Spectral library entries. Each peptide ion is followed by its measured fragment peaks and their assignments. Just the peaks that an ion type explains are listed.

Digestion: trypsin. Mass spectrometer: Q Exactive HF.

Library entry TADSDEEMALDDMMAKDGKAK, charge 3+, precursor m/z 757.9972
(129.102, 0.72) (y1-H2O)
(130.086, 0.07) (y1-NH3)
(145.097, 1.00) (a2)
(147.113, 0.12) (y1)
(173.092, 0.51) (b2)
(218.150, 0.15) (y2)
(288.120, 0.16) (b3)
(318.093, 0.13) (int(DSD))
(374.119, 0.15) (int(DEE))
(403.267, 0.14) (y4)
(500.283, 0.11) (y5-H2O)
(518.292, 0.12) (y5)
(646.389, 0.13) (y6)
(717.420, 0.16) (y7)
(1094.531, 0.10) (y10)
(1209.540, 0.13) (y11)
(1322.634, 0.10) (y12)
(1393.677, 0.11) (y13)
Confidence: 99%

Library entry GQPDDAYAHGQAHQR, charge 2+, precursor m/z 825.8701
(136.076, 0.11) (Y immonium)
(158.093, 0.07) (a2)
(169.062, 0.25) (b2-NH3)
(175.119, 0.35) (y1)
(186.088, 0.40) (b2)
(213.088, 0.14) (int(PD))
(303.178, 0.19) (y2)
(328.113, 0.75) (int(PDD))
(381.142, 0.12) (b4-NH3)
(399.149, 0.44) (int(PDDA))
(440.239, 0.19) (y3)
(511.275, 0.25) (y4)
(562.213, 0.17) (int(PDDAY))
(633.255, 0.12) (int(PDDAYA))
(639.326, 0.10) (y5)
(679.331, 0.16) (y6-NH3)
(696.356, 1.00) (y6)
(733.330, 0.12) (y13^2)
(833.412, 0.85) (y7)
(887.414, 0.08) (y8-NH3)
(904.451, 0.90) (y8)
(1067.512, 0.30) (y9)
(1138.560, 0.20) (y10)
(1253.571, 0.18) (y11)
(1368.598, 0.10) (y12)
(1465.646, 0.35) (y13)
Confidence: 99%